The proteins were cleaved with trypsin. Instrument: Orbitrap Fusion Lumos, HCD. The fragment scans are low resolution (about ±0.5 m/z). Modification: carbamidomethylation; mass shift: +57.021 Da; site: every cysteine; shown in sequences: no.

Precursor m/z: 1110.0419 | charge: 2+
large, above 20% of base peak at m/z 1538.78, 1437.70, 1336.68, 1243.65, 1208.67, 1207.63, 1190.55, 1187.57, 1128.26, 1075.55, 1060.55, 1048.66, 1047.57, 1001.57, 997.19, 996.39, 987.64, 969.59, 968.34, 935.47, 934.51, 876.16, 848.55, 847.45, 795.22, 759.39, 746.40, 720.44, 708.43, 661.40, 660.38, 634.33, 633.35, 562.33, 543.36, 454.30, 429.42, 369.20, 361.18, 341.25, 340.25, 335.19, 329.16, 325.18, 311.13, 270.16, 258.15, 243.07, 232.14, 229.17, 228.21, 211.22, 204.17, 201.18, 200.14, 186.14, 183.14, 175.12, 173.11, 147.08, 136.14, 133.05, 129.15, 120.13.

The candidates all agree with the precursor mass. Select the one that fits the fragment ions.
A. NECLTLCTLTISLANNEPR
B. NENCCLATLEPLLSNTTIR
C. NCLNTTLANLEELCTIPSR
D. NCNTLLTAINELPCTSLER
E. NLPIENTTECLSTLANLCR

E
Matched b and y ions by option: 1 for A, 1 for B, 1 for C, 2 for D and 15 for E.

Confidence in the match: 0.99
Assigned peaks: y8 at 934.51, y10 at 1207.63, y5 at 633.35, y9 at 1047.57, y7 at 847.45, a2 at 200.14, y6 at 746.40, b3 at 325.18, y11 at 1336.68, y10 isotope at 1208.67, y12 at 1437.70, b2 at 228.21, y9 isotope at 1048.66, y8 isotope at 935.47, y1 at 175.12, y2 at 335.19, y5 isotope at 634.33, y4 at 562.33, y13 at 1538.78, y7 isotope at 848.55